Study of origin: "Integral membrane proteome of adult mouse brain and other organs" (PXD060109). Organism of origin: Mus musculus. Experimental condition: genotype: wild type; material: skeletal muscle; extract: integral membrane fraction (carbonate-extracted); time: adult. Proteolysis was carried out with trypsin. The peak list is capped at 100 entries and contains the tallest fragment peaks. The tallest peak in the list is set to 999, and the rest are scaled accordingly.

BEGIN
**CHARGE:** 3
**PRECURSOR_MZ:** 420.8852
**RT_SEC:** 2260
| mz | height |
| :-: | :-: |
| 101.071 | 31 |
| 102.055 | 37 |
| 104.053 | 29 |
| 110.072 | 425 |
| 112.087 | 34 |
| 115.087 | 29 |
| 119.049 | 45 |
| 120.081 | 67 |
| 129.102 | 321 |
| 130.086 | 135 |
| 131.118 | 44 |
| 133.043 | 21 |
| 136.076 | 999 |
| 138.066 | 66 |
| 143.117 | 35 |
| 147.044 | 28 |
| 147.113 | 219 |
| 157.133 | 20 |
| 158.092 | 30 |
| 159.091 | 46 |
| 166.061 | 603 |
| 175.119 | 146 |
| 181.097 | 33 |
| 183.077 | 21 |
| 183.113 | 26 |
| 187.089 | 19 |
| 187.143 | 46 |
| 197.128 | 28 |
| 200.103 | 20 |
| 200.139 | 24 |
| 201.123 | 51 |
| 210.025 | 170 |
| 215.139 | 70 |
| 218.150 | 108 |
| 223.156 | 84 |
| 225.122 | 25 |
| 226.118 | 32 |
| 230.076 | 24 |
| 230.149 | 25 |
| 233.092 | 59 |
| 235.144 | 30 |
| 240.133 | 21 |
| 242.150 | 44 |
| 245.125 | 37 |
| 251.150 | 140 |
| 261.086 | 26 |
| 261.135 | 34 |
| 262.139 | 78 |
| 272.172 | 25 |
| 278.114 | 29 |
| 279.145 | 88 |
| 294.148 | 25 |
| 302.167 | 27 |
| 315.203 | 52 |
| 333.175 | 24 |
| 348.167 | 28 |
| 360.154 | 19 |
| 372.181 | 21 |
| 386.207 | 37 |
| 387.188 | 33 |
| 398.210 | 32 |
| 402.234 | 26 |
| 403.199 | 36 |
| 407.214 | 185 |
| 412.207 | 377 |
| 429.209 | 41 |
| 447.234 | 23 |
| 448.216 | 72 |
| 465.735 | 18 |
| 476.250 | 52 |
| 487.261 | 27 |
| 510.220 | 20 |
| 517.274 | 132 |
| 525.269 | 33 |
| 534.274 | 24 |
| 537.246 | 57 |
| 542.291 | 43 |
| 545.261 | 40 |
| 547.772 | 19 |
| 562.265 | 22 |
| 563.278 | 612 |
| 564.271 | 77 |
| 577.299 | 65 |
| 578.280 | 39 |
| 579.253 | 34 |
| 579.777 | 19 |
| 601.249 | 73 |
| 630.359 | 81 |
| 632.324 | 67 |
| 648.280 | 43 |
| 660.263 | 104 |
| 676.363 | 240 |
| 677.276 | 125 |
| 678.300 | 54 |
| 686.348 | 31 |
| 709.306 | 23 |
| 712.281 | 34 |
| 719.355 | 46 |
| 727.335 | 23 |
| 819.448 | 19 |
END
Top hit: KEGNISDLQEK
How sure: 0.90
Lower-ranked matches: none
Modifications: none; Calculated monoisotopic mass: 1259.6357 Da; Matched intensity: 13%; Source protein: Dystrophin (Dmd, P11531); Position in protein: 754-764; Precursor neutral mass: 1259.634 Da
Peak assignments: 147.11 -> y1; 632.32 -> y5; 719.36 -> y6; 429.21 -> b4; 542.29 -> b5; 129.10 -> y1-H2O; 130.09 -> y1-NH3; 386.21 -> y3-H2O; 387.19 -> y3-NH3; 240.13 -> b2-H2O; 525.27 -> b5-NH3; 230.15 -> a2; 101.07 -> Imm-Q; 102.06 -> Imm-E